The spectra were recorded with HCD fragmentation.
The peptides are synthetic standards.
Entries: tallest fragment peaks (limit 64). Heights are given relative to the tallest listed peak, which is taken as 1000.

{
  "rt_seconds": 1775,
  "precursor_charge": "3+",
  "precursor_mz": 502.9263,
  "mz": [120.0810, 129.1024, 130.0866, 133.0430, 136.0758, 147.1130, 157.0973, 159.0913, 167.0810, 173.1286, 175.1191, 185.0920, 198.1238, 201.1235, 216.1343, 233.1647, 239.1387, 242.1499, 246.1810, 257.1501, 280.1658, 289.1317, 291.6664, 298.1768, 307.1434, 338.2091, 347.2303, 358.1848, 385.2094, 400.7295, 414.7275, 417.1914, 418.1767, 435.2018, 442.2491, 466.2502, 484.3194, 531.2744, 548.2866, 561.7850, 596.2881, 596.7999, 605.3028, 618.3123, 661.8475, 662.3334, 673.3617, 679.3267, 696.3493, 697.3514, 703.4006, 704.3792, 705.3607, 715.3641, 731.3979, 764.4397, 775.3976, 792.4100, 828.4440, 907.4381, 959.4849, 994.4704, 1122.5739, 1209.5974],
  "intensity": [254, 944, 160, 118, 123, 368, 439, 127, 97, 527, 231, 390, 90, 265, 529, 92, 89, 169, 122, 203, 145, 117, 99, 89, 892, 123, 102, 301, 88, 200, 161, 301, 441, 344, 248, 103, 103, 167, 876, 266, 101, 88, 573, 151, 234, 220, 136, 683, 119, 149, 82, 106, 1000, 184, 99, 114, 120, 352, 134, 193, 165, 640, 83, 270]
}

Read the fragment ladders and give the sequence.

The precursor at m/z 502.9263, charge 3+, has a neutral mass of 1505.757 Da.

y ions read from the C-terminal end; the starting point is water plus a proton (19.018):
y1 147.1130: +128.0952 = K
y2 307.1434: +160.0304 = C(+57.02)
y3 435.2018: +128.0584 = Q
y4 548.2866: +113.0848 = L/I
y5 679.3267: +131.0401 = M
y6 792.4100: +113.0833 = L/I
y7 907.4381: +115.0281 = D
y8 994.4704: +87.0323 = S
y9 1122.5739: +128.1035 = K
y10 1209.5974: +87.0235 = S
End of the y ladder to MH+: 297.17 = a gap that this step does not resolve

b ladder, starting at 1.007 for a proton, read from the N-terminus:
b2 185.0920: +184.0847 = a mass that would fit P + S
b3 298.1768: +113.0848 = L/I
b4 385.2094: +87.0326 = S
b 715.3641: +330.1547 = a gap that this step does not resolve
b 828.4440: +113.0799 = L/I
b 959.4849: +131.0409 = M

That gives <184.0847>LSKSDLMLQC(+57.02)K; these steps do not settle the rest. I and L are not distinguished.

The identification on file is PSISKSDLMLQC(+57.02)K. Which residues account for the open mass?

The gap of 184.0847 is PS, calculated 184.085.
Its calculated mass is 1505.758 Da, and the precursor gives 1505.757.

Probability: 0.99
Peaks accounted for: y12++ 705.36, y1-H2O+ 129.10, y2+ 307.14, y4+ 548.29, y5+ 679.33, y8+ 994.47, y10++ 605.30, internal SK 216.13, internal SI-CO 173.13, y3-NH3+ 418.18, a2+ 157.10, b2+ 185.09, y1+ 147.11, y6+ 792.41, y3+ 435.20, y3-H2O+ 417.19, b7++ 358.18, y10+ 1209.60, y9++ 561.79, internal SI 201.12, y11++ 661.85, y7+ 907.44, b7+ 715.36, internal LQ 242.15, b9+ 959.48, b8++ 414.73, y1-NH3+ 130.09, b7-H2O+ 697.35, b3-H2O+ 280.17, b8+ 828.44, y12-H2O++ 696.35, imm(C(cam)) 133.04, y2-H2O+ 289.13, b6-H2O++ 291.67, b2-H2O+ 167.08, internal SK-H2O 198.12, b3+ 298.18, b4+ 385.21, y9+ 1122.57